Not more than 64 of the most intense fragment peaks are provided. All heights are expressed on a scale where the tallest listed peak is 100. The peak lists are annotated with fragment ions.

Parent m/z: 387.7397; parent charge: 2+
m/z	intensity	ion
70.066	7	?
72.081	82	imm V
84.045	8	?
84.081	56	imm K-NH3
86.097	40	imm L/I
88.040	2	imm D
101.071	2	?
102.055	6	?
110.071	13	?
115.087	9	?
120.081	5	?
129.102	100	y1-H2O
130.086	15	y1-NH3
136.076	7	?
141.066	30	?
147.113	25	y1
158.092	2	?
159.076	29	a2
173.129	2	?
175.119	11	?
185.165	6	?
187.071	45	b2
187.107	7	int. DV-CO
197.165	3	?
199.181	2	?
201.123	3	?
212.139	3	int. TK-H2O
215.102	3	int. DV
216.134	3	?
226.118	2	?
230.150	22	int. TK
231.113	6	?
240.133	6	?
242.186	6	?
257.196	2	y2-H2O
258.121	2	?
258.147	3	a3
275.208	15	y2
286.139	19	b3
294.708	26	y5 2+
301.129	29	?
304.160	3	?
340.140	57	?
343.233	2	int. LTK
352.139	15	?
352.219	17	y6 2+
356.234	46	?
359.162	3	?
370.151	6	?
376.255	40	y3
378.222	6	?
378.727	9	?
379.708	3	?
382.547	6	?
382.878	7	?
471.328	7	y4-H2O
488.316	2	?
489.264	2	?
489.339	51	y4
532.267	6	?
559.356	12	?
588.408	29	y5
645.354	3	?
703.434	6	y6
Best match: ADVLTKK - 0.99
Formula: C34H63N9O11; Explained intensity: 64%; Backbone bonds with an ion: 6 of 6; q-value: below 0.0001; Taxon: Nasonia vitripennis; Measured neutral mass: 773.465 Da; Order taken from the database: none

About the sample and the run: Origin (species): Nasonia vitripennis. For digestion, trypsin was used. Which instrument? Q Exactive HF.